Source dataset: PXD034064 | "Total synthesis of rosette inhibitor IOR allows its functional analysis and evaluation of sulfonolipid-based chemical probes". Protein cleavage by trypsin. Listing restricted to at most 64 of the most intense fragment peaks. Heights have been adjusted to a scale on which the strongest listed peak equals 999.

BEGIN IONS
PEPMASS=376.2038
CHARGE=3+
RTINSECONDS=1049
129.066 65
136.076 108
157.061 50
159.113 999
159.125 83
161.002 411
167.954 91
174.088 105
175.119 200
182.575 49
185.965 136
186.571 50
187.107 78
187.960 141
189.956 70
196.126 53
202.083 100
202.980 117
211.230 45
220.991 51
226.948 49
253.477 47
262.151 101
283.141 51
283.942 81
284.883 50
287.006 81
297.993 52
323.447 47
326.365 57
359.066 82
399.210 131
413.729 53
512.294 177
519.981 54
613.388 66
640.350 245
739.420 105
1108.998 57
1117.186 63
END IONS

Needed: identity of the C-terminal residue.
It is arginine (R).

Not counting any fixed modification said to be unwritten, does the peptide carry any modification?
No modifications to list.

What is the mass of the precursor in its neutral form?
Result 1125.590 Da; calc: (m/z − 1.00728) × 3.

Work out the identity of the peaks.
159.113 (a2+) | 640.350 (y5+) | 175.119 (y1+) | 512.294 (y4+) | 399.210 (y3+) | 174.088 (internal-NS-CO) | 739.420 (y6+) | 262.151 (y2+) | 202.083 (internal-NS) | 187.107 (b2+) | 413.729 (y7++) | 283.141 (b3-H2O+)

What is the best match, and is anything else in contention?
SVNSVQLHSR, very strong